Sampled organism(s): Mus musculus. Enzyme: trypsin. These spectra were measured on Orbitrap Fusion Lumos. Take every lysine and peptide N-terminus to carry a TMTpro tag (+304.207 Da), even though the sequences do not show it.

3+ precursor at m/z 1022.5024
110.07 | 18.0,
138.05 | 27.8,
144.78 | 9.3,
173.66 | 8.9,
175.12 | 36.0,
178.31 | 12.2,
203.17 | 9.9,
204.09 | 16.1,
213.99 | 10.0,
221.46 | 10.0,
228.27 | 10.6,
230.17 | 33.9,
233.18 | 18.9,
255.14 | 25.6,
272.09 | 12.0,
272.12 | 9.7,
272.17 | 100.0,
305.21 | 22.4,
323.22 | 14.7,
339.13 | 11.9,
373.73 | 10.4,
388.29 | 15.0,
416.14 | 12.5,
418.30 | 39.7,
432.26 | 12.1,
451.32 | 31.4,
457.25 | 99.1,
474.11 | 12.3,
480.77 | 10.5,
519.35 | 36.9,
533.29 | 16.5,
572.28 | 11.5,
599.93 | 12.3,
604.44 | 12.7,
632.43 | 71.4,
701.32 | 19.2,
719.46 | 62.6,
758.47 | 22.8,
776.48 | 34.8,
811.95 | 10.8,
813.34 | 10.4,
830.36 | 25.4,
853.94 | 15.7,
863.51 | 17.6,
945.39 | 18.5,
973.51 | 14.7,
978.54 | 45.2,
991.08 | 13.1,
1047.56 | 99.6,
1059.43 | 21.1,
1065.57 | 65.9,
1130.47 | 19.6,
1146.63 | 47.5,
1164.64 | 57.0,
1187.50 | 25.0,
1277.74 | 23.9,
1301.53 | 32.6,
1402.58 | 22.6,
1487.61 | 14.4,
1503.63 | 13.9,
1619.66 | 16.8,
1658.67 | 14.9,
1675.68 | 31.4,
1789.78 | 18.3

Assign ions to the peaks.
- 175.12: y1
- 255.14: y2-NH3
- 272.17: y2
- 305.21: whole tag
- 418.30: b1
- 457.25: y4
- 519.35: b2
- 572.28: y5
- 604.44: a3
- 632.43: b3
- 701.32: y6
- 719.46: b4
- 758.47: b5-H2O
- 776.48: b5
- 813.34: y7-NH3
- 830.36: y7
- 863.51: b6
- 945.39: y8
- 978.54: b7
- 1047.56: b8-H2O
- 1059.43: y9
- 1065.57: b8
- 1130.47: y10
- 1146.63: b9-H2O
- 1164.64: b9
- 1187.50: y11
- 1277.74: b10
- 1301.53: y12
- 1402.58: y13
- 1503.63: y14
- 1675.68: y16

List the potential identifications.
* LTLSGSDSVILGDTTNGANDEEDGQPR 0.99

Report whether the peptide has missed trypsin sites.
No.